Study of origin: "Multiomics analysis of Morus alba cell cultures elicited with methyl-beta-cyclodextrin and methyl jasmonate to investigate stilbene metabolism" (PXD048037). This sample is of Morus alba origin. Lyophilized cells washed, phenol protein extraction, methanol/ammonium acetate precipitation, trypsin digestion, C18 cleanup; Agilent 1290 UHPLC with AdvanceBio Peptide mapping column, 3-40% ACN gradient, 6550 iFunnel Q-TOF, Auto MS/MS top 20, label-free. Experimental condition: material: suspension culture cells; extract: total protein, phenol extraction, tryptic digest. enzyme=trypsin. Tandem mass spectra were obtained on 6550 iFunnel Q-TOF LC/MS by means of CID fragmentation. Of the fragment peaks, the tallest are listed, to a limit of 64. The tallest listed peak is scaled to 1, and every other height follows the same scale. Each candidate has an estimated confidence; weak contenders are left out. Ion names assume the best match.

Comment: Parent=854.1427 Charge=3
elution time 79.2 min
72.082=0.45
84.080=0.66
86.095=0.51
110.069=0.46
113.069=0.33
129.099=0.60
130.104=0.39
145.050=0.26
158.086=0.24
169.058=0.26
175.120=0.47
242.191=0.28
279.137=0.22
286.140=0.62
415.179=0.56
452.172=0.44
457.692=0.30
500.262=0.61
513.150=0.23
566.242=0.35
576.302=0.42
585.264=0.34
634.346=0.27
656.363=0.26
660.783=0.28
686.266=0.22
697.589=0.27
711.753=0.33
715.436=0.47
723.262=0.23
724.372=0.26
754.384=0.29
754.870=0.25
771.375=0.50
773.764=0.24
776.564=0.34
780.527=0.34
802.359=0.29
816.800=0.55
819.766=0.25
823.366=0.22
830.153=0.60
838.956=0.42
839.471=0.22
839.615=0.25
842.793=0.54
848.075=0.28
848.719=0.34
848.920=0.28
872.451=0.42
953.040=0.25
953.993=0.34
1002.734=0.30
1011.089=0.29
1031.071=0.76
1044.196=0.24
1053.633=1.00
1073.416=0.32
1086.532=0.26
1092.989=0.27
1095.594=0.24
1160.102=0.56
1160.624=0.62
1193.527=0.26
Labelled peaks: 175.120 = y1+, 715.436 = y6+, 1053.633 = y10+, 838.956 = y16++, 953.040 = y18++, 1031.071 = y20++, 1095.594 = y21++, 1160.102 = y22++, 242.191 = b2+, 500.262 = b4+, 656.363 = b6+, 771.375 = b7+, 754.384 = b14++, 286.140 = int. EGV, 415.179 = int. EEGV, 72.082 = imm(V), 84.080 = imm(K-NH3), 86.095 = imm(L/I), 110.069 = imm(H)
Best candidate: LKEEGVDITANSLHPGAIVTNLLR 0.90
Chemical formula: C112H190N32O36; Calculated monoisotopic mass: 2559.4021 Da; Mass error: +1.6 ppm; Intensity explained: 39%; From protein: Short-chain dehydrogenase TIC 32 (L484_024263, W9QPK6); Protein positions: 213-236; Measured neutral mass: 2559.406 Da